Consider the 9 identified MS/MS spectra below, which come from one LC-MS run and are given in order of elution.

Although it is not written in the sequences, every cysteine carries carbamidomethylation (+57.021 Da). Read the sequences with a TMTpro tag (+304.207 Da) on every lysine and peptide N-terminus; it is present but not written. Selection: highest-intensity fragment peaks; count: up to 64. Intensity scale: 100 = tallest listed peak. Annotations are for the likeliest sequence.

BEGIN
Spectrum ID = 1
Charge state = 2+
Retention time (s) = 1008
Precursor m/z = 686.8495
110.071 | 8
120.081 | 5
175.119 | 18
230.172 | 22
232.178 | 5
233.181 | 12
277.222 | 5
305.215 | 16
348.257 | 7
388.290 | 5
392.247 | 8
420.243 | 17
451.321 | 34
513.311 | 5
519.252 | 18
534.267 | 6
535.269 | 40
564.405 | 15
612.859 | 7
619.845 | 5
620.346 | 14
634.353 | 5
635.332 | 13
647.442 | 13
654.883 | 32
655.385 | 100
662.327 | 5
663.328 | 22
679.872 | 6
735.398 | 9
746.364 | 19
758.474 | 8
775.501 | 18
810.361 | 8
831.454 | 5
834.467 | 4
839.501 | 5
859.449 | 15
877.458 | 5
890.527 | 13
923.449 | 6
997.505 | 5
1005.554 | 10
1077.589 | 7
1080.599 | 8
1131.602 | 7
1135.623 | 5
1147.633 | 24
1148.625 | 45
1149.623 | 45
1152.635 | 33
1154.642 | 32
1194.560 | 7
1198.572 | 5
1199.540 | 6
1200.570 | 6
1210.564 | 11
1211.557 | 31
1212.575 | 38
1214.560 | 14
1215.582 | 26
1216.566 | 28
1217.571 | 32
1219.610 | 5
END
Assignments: imm F (120.081), y1 (175.119), intact tag (305.215), b1 (392.247), b3 (634.353), b4 (735.398), b5 (834.467), b8 (1198.572)
Putative peptide: SQNTVFCGR - probable
Formula: C51[13C]7H94N16[15N]2O18S
Calculated monoisotopic mass: 1371.6890 Da
Bonds covered: 5 of 8
From protein: THO complex subunit 1 (THOC1, Q96FV9)
Position in protein: 150-158
Neutral mass: 1371.684 Da
Order not shown by the fragments: Q2-N3, F6-G8

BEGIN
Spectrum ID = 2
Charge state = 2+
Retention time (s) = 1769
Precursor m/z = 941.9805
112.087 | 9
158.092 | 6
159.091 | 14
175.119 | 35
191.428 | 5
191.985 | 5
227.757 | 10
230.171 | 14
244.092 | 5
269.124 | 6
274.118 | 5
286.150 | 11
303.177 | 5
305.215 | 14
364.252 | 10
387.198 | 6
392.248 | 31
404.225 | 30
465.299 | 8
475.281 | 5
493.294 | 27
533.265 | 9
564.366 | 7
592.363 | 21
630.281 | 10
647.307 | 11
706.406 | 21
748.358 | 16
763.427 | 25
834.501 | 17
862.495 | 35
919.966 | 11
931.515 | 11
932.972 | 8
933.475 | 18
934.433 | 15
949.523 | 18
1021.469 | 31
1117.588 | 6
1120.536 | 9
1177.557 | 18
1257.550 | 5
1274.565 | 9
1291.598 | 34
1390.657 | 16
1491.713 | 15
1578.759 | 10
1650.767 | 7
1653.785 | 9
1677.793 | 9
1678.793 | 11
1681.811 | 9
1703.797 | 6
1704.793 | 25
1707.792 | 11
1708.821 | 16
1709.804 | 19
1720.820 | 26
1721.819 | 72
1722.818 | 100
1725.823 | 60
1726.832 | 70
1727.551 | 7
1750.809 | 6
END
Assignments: imm R-NH3 (112.087), y1-NH3 (158.092), imm W (159.091), y1 (175.119), int(NE) (244.092), int(SW) (274.118), y2-NH3 (286.150), y2 (303.177), intact tag (305.215), a1 (364.252), y3-NH3 (387.198), b1 (392.248), y3 (404.225), a2 (465.299), b2-H2O (475.281), b2 (493.294), y4 (533.265), a3 (564.366), b3 (592.363), y5-NH3 (630.281), y5 (647.307), b4 (706.406), y6 (748.358), b5 (763.427), a6 (834.501), b6 (862.495), b7-H2O (931.515), prec-H2O 2+ (932.972), prec-NH3 2+ (933.475), y7 (934.433), b7 (949.523), y8 (1021.469), b8-H2O (1117.588), y9 (1120.536), y10 (1177.557), y11-NH3 (1274.565), y11 (1291.598), y12 (1390.657), y13 (1491.713)
Putative peptide: STVNGVSWTNETQR - confident
Formula: C73[13C]7H128N22[15N]2O28
Calculated monoisotopic mass: 1881.9505 Da
Bonds covered: 13 of 13
From protein: Nuclear receptor coactivator 3 (NCOA3, Q9Y6Q9)
Position in protein: 176-189
Neutral mass: 1881.946 Da
Order not shown by the fragments: none

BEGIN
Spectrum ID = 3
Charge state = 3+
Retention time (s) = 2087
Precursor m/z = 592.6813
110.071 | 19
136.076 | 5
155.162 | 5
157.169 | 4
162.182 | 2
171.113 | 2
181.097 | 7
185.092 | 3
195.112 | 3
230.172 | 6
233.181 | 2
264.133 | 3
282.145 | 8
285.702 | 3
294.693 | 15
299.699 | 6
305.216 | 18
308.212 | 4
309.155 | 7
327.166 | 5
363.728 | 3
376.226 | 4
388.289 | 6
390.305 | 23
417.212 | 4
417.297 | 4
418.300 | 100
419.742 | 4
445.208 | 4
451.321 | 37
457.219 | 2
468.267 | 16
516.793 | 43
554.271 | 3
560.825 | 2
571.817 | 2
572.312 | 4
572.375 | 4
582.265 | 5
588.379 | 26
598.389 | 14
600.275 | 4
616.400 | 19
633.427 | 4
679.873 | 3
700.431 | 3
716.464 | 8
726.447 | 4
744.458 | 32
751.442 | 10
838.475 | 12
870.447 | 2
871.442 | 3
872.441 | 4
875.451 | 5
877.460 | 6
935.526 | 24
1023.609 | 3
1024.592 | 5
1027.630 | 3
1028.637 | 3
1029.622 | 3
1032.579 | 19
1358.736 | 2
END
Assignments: imm H (110.071), imm Y (136.076), int(PS) (185.092), int(PP) (195.112), int(PPS-H2O) (264.133), int(PPS) (282.145), y2 2+ (294.693), intact tag (305.216), int(PTQ-H2O) (309.155), int(PTQ) (327.166), y3 2+ (376.226), a1 (390.305), b1 (418.300), y4 2+ (419.742), int(PPSY) (445.208), y1 (451.321), y5 2+ (468.267), y6 2+ (516.793), y7-H2O 2+ (571.817), y7-NH3 2+ (572.312), int(PPSYH) (582.265), y2 (588.379), b3-H2O (598.389), b3 (616.400), y9 2+ (679.873), a4 (716.464), b4-H2O (726.447), b4 (744.458), y3 (751.442), y4 (838.475), y5 (935.526), y6 (1032.579), y9 (1358.736)
Putative peptide: IPTQPPSYHK - confident
Formula: C70[13C]14H132N16[15N]4O21
Calculated monoisotopic mass: 1775.0227 Da
Bonds covered: 8 of 9
From protein: Golgi reassembly-stacking protein 1 (GORASP1, Q9BQQ3)
Position in protein: 202-211
Neutral mass: 1775.022 Da
Order not shown by the fragments: P2-T3

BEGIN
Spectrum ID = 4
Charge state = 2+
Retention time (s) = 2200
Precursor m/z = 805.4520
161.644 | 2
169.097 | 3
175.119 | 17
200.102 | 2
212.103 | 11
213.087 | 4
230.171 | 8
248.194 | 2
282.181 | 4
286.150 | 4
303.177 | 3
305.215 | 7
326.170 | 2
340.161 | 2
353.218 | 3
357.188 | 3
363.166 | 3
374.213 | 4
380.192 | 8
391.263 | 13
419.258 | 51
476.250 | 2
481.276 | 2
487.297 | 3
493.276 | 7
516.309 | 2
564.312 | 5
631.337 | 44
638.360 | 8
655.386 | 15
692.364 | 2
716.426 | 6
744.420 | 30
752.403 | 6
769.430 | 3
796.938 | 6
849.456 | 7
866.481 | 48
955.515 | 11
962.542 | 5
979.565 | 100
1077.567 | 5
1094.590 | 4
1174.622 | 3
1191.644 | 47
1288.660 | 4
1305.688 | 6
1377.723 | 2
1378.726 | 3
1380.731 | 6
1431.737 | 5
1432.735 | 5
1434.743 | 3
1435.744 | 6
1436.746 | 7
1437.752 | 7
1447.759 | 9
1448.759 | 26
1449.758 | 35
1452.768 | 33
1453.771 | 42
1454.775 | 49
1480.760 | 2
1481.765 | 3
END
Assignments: int(PA) (169.097), y1 (175.119), int(AQ) (200.102), int(PN) (212.103), int(PD) (213.087), int(PAL) (282.181), y2-NH3 (286.150), y2 (303.177), intact tag (305.215), int(PDI) (326.170), int(PALA) (353.218), y3-NH3 (357.188), y3 (374.213), int(PNPA) (380.192), a1 (391.263), b1 (419.258), int(PALAQ) (481.276), y4 (487.297), int(PNPAL) (493.276), b2 (516.309), int(PNPALA) (564.312), b3 (631.337), y6-NH3 (638.360), y6 (655.386), a4 (716.426), b4 (744.420), y7-NH3 (752.403), y7 (769.430), prec-NH3 2+ (796.938), y8-NH3 (849.456), y8 (866.481), b6 (955.515), y9-NH3 (962.542), y9 (979.565), y10-NH3 (1077.567), y10 (1094.590), y11-NH3 (1174.622), y11 (1191.644)
Putative peptide: NPDIPNPALAQR - confident
Formula: C64[13C]7H117N19[15N]2O21
Calculated monoisotopic mass: 1608.8908 Da
Bonds covered: 10 of 11
From protein: SWI/SNF-related matrix-associated actin-dependent regulator of chromatin subfamily A member 1 (SMARCA1, P28370)
Position in protein: 806-817
Neutral mass: 1608.889 Da
Order not shown by the fragments: P7-A8

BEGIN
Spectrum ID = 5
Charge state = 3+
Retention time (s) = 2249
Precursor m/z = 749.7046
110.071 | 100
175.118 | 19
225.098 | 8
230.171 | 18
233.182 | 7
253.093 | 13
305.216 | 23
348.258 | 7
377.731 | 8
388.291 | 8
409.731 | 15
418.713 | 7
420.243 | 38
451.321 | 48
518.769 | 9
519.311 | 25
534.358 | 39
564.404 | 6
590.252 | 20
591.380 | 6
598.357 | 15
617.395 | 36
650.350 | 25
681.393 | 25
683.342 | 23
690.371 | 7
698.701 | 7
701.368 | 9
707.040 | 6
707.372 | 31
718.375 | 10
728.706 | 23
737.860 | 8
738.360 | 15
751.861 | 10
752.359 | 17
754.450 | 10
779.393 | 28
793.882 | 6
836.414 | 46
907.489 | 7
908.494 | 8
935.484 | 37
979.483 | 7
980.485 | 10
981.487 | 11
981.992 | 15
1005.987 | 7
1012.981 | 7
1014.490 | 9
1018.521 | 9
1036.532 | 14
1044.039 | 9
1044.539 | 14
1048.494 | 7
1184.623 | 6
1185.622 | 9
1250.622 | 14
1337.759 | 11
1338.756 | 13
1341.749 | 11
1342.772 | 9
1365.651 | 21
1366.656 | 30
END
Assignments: imm H (110.071), int(DH-CO) (225.098), int(DH) (253.093), intact tag (305.216), b1 (420.243), y1 (451.321), b2 (519.311), y2-CH4SO (534.358), y2 (598.357), b3 (650.350), y3-CH4SO (681.393), b11 2+ (751.861), b11 2+ isotope (752.359), b4 (779.393), b5 (836.414), a6 (907.489), b6 (935.484), b7-H2O (1018.521), b7 (1036.532), b9 (1250.622), b10 (1365.651), b10 isotope (1366.656)
Putative peptide: DVMEGVTVDDHM[Oxidation]M[Oxidation]K - confident
Formula: C81[13C]14H157N19[15N]4O32S3
Calculated monoisotopic mass: 2246.0878 Da
Bonds covered: 12 of 13
From protein: DBIRD complex subunit ZNF326 (ZNF326, Q5BKZ1)
Position in protein: 388-401
Neutral mass: 2246.092 Da
Order not shown by the fragments: V8-D9

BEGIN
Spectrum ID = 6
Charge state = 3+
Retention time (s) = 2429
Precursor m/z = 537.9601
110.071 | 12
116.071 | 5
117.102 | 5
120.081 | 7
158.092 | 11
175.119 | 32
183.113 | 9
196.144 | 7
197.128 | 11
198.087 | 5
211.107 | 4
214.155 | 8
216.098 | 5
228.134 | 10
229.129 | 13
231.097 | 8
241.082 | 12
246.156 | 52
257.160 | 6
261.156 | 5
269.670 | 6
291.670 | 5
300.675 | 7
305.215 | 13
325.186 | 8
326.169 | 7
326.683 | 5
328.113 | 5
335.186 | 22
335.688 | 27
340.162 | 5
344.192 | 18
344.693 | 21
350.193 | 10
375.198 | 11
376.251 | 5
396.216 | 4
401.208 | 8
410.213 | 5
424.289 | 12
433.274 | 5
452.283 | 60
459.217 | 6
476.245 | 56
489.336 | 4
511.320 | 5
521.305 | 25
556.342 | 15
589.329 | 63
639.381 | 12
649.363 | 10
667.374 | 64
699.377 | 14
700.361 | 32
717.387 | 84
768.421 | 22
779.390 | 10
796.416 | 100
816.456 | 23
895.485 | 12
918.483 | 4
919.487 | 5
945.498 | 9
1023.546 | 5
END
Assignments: imm F (120.081), y1-NH3 (158.092), y1 (175.119), int(SQ-H2O) (198.087), int(SQ) (216.098), int(VQ) (228.134), y2-NH3 (229.129), int(TE) (231.097), y2 (246.156), intact tag (305.215), y6-H2O 2+ (350.193), y3 (375.198), a1 (424.289), b1 (452.283), y4-NH3 (459.217), y4 (476.245), a2 (511.320), b2-H2O (521.305), y5 (589.329), a3 (639.381), b3-H2O (649.363), b3 (667.374), y6-H2O (699.377), y6-NH3 (700.361), y6 (717.387), a4 (768.421), b4-NH3 (779.390), b4 (796.416), y7 (816.456), b5 (895.485), y8 (945.498), b6 (1023.546)
Putative peptide: FSQEVQITEAR - confident
Formula: C64[13C]7H115N17[15N]2O23
Calculated monoisotopic mass: 1610.8589 Da
Bonds covered: 9 of 10
From protein: Ribonucleoside-diphosphate reductase subunit M2 (RRM2, P31350)
Position in protein: 149-159
Neutral mass: 1610.858 Da
Order not shown by the fragments: S2-Q3

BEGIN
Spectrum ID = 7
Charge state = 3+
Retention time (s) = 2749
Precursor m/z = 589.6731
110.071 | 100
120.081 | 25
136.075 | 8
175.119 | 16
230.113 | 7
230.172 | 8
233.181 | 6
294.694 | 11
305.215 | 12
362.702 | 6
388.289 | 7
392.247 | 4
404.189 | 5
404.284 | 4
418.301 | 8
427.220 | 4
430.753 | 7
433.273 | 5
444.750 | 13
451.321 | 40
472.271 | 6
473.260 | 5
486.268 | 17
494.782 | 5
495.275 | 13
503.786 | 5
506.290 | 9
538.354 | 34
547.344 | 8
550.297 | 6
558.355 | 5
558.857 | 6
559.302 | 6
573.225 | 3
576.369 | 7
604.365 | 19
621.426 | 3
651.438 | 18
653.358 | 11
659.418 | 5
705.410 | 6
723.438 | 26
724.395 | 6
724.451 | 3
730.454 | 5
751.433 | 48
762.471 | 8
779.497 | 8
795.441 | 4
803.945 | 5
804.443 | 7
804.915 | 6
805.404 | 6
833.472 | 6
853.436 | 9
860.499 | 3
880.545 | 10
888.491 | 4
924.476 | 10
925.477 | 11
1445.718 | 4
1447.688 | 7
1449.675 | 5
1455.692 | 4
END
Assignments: imm H (110.071), imm F (120.081), y2 2+ (294.694), intact tag (305.215), b1 (392.247), y1 (451.321), b2 (506.290), b3 (653.358), y3 (659.418), b4 (724.395), y4 (730.454), b5 (853.436), b6 (924.476), b6 isotope (925.477)
Putative peptide: SNFAEALAAHK - confident
Formula: C67[13C]14H129N17[15N]4O22
Calculated monoisotopic mass: 1765.9972 Da
Bonds covered: 10 of 10
From protein: Protein disulfide-isomerase (P4HB, P07237)
Position in protein: 32-42
Neutral mass: 1765.997 Da
Order not shown by the fragments: none

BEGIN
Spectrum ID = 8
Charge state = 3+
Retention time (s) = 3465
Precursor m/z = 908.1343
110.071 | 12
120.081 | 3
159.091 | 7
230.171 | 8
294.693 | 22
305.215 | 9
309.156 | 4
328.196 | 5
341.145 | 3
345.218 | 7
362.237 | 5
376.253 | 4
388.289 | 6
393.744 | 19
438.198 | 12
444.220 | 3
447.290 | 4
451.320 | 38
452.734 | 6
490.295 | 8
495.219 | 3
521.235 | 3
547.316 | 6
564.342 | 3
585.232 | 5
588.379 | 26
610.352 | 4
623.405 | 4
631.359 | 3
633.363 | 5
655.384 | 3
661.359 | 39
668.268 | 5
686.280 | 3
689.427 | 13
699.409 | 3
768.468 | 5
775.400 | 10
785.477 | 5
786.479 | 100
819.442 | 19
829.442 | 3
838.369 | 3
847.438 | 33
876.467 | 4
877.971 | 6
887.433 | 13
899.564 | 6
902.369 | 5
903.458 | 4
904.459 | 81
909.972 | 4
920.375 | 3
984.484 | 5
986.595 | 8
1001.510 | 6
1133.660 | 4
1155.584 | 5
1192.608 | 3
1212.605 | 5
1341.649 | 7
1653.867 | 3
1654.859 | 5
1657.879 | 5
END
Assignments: imm H (110.071), imm F (120.081), imm W (159.091), y2 2+ (294.693), intact tag (305.215), int(GPPG) (309.156), int(PGGE) (341.145), y3 2+ (345.218), b1 (362.237), y4 2+ (393.744), int(PPGGE) (438.198), y1 (451.320), b2 (490.295), b3 (547.316), int(PPGGEM[Oxidation]) (585.232), y2 (588.379), a4 (633.363), b4 (661.359), y3 (689.427), y4-H2O (768.468), y11-H2O 2+ (775.400), y4 (786.479), a5 (819.442), b5 (847.438), a6 (876.467), y14-CH4SO 2+ (877.971), b6-NH3 (887.433), y5 (899.564), b6 (904.459), y14 2+ (909.972), b7-NH3 (984.484), y6 (986.595), b7 (1001.510), y7 (1133.660), b9 (1155.584), b10 (1212.605), b11 (1341.649), y13-CH4SO (1657.879)
Putative peptide: GQGNWGPPGGEM[Oxidation]TFSIPTHK - confident
Formula: C109[13C]14H186N28[15N]4O35S
Calculated monoisotopic mass: 2721.3830 Da
Bonds covered: 17 of 19
From protein: Far upstream element-binding protein 2 (KHSRP, Q92945)
Position in protein: 416-435
Neutral mass: 2721.381 Da
Order not shown by the fragments: P8-G9, M12-T13

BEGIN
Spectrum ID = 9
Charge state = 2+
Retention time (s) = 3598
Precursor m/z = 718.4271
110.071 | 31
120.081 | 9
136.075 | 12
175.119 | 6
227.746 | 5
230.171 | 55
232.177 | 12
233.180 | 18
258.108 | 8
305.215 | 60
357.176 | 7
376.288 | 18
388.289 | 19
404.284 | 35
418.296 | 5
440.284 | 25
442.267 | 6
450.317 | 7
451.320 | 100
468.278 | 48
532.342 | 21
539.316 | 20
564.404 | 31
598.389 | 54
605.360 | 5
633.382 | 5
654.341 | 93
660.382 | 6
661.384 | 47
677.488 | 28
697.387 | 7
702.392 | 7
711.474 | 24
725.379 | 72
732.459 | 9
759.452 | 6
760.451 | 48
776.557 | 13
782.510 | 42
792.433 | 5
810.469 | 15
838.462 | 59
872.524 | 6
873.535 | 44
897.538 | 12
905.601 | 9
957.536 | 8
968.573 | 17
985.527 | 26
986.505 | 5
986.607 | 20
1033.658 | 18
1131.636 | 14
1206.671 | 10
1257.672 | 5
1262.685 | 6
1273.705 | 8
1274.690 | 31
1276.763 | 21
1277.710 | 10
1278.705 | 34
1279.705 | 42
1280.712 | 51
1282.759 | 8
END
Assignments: imm F (120.081), imm Y (136.075), int(ADA) (258.108), intact tag (305.215), a1 (440.284), y1 (451.320), b1 (468.278), b2 (539.316), y2 (598.389), b3 (654.341), a4 (697.387), y3 (711.474), b4 (725.379), y4 (782.510), a5 (810.469), b5 (838.462), y5 (897.538), a6 (957.536), y6 (968.573), b6 (985.527)
Putative peptide: YADALFK - confident
Formula: C56[13C]14H108N10[15N]4O17
Calculated monoisotopic mass: 1434.8368 Da
Bonds covered: 6 of 6
From protein: DEP domain-containing protein 7 (DEPDC7, Q96QD5)
Position in protein: 156-162
Neutral mass: 1434.840 Da
Order not shown by the fragments: none

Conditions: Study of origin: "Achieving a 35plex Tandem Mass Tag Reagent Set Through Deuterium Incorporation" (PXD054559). Sample from Homo sapiens. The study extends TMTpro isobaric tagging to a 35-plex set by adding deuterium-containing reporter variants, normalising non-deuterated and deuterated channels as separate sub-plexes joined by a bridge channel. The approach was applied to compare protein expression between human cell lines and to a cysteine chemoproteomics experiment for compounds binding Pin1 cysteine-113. Sample details: material: cells. Proteins were cut into peptides with trypsin. Fragmented by HCD.